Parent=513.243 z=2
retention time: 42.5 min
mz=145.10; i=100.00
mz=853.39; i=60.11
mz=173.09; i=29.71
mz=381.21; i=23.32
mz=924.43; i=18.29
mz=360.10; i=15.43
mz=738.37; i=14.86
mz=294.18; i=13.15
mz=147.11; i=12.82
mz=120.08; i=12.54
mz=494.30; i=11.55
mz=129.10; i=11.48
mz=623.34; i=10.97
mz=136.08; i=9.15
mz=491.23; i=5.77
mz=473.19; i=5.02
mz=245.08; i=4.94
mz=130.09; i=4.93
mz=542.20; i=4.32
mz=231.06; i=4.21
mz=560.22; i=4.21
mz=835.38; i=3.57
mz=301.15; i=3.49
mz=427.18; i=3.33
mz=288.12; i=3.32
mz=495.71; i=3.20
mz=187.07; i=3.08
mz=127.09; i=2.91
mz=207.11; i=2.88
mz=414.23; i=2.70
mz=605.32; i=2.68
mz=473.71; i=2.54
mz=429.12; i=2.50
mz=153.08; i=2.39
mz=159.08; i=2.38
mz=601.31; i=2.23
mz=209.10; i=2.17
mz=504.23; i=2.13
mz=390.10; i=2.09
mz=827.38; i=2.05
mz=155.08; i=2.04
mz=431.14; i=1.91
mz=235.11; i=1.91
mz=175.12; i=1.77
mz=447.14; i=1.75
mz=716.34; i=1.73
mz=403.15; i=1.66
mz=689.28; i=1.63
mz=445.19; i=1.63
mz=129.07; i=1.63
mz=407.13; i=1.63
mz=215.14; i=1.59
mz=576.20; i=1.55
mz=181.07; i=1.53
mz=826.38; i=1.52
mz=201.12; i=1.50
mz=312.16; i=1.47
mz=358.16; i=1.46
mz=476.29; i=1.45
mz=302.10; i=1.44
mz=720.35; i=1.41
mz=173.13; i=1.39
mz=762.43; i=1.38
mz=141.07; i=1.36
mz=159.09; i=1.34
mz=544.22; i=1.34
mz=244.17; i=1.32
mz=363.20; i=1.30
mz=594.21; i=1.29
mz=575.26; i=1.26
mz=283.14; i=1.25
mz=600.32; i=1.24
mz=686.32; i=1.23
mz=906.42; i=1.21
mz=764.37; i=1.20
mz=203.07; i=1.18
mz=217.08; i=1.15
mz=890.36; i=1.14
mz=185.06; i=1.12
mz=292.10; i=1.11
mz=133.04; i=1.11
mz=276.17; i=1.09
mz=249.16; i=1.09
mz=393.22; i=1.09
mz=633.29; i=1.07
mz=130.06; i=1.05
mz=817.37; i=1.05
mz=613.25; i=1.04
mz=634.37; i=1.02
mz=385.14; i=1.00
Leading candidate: TADDELSFK 0.99
Formula: C44H68N10O18; Calculated monoisotopic mass: 1024.4713 Da; Bond coverage: 8 of 8; Measured neutral mass: 1024.471 Da; Specificity: one end was not made by the enzyme; Order not shown by the fragments: none
Annotated peaks:
- immonium F, 120.08
- y1-H2O, 129.10
- y1-NH3, 130.09
- a2, 145.10
- y1, 147.11
- b2-H2O, 155.08
- internal-AD-CO, 159.08
- b2, 173.09
- internal-LS-CO, 173.13
- internal-AD, 187.07
- internal-LS, 201.12
- internal-DD-CO, 203.07
- internal-SF-CO, 207.11
- internal-DE-CO, 217.08
- internal-DD, 231.06
- internal-SF, 235.11
- internal-DE, 245.08
- y2-H2O, 276.17
- b3, 288.12
- y2, 294.18
- internal-ADD, 302.10
- internal-DEL, 358.16
- internal-DDE, 360.10
- y3-H2O, 363.20
- y3, 381.21
- b4, 403.15
- internal-ADDE, 431.14
- internal-DELS, 445.19
- internal-DDEL, 473.19
- y4-H2O, 476.29
- y4, 494.30
- y5, 623.34
- y6-H2O, 720.35
- y6, 738.37
- y7-H2O, 835.38
- y7, 853.39
- y8-H2O, 906.42
- y8, 924.43

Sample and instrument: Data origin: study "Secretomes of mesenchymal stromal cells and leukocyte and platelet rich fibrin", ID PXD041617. Sample: Homo sapiens. Proteins were proteolysed with trypsin. The peptide ions were fragmented by HCD; the mass spectrometer was LTQ Orbitrap Elite.